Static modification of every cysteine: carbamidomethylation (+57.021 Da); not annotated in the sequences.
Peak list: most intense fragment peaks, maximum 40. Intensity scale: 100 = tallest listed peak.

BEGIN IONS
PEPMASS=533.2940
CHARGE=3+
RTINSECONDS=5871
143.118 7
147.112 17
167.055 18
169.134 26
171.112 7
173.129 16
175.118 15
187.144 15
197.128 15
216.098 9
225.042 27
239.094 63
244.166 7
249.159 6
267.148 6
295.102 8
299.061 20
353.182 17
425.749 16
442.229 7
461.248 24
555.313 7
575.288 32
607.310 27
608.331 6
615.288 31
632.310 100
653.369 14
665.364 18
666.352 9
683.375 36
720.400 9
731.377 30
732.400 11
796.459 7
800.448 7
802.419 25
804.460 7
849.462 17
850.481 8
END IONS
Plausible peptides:
1. QIQIEAIAVGNGTAGR (probable)
Calculated mass: 1596.8584 Da; Precursor error: +1.1 ppm; Explained intensity: 50%
What each peak is: 143.118 is int. AV-CO, 171.112 is int. AV, 175.118 is y1, 353.182 is b3-NH3, 442.229 is int. QIEA, 461.248 is y5, 575.288 is y6, 615.288 is y7-NH3, 632.310 is y7, 665.364 is b6-H2O, 666.352 is b6-NH3, 683.375 is b6, 731.377 is y8, 796.459 is b7, 802.419 is y9, 850.481 is b8-NH3

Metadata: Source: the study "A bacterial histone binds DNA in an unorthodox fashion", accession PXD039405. Recorded for this sample: organism: Bdellovibrio bacteriovorus; material: cells; extract: whole cell extract; method: Q Exactive, HCD, 120 min gradient. Cleavage enzyme: trypsin. Fragmentation type: HCD.